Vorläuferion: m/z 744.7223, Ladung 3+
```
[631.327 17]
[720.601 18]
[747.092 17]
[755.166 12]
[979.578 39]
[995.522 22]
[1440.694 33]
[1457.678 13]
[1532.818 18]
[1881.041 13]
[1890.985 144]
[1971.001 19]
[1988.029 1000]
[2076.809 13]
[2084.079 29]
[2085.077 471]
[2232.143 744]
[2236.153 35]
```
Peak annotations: no assignments
Peptide: no reliable match
Neutral mass: 2231.145 Da

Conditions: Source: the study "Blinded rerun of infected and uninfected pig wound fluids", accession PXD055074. This sample is of Sus scrofa domesticus origin. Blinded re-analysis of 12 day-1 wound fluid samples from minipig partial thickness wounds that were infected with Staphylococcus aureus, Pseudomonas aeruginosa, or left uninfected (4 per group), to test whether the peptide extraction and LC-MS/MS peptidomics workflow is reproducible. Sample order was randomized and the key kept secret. Recorded for this sample: material: wound fluid from dressing; time: 24 hours post infection (day 1); extract: endogenous peptides (30 kDa filtrate). The protease here was trypsin. The data come from timsTOF HT.